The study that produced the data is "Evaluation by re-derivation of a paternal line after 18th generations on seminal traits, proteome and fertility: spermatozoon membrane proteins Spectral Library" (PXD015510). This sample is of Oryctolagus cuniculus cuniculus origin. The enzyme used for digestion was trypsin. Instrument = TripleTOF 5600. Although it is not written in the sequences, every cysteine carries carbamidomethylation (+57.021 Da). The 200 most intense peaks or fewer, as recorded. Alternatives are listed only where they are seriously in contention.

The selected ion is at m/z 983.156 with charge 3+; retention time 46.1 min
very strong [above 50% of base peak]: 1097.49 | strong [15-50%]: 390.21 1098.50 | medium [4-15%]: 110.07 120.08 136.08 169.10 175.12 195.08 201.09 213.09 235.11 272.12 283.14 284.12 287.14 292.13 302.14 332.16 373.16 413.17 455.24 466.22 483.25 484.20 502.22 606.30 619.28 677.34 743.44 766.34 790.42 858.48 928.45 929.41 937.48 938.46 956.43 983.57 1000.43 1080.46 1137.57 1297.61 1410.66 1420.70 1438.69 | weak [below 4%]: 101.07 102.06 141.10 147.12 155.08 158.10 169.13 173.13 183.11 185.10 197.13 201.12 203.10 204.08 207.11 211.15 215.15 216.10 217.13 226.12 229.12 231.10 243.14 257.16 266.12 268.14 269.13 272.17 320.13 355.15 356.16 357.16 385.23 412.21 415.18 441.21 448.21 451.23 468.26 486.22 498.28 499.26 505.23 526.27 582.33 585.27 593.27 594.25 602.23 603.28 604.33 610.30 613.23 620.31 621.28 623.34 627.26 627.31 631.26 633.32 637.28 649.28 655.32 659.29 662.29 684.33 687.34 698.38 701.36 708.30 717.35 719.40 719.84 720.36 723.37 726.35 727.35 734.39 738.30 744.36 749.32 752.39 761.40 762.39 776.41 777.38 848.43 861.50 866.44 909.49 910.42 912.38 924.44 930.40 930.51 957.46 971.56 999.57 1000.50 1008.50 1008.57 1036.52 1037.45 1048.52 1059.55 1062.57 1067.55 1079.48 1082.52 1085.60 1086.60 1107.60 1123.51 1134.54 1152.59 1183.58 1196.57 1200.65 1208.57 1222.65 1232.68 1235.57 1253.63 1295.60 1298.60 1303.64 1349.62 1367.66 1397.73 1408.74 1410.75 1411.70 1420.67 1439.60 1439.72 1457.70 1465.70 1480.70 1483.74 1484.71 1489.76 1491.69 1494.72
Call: ETAEAFLGHPVTNAVITVPAYFNDSQR, probability 99%
PTMs: none; Intensity explained: 49%; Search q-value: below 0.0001; Species: Oryctolagus cuniculus; Precursor neutral mass: 2946.446 Da
Peak assignments: y1 (175.12); y3 (390.21); y4 (505.23); y5 (619.28); y6 (766.34); y7 (929.41); y8 (1000.43); y9 (1097.49); y10 (1196.57); y11 (1297.61); b2 (231.10); b3 (302.14); b5 (502.22); b6 (649.28); b12 (1253.63); b12 2+ (627.31); b13 (1367.66); b13 2+ (684.33); b14 (1438.69); b14 2+ (719.84); y6-NH3 (749.32); y7-NH3 (912.38); y9-H2O (1079.48); y9-NH3 (1080.46); b2-H2O (213.09); b3-H2O (284.12); b4-H2O (413.17); b5-H2O (484.20); b6-H2O (631.26); b7-H2O (744.36); b11-H2O (1134.54); b14-H2O (1420.70); a1 (102.06); a2 (203.10); int. PA-CO (141.10); int. PA (169.10); int. AE (201.09); int. VT (201.12); int. AY-CO (207.11); int. TN (216.10); int. AY (235.11); int. TNA-H2O (269.13); int. AEA (272.12); int. TNA (287.14); int. PAY (332.16); int. FLGH (455.24); int. PVTNA (483.25); int. PVTNAV (582.33); int. PAYFN (593.27); int. PAYFND (708.30); immonium H (110.07); immonium F (120.08); immonium Y (136.08)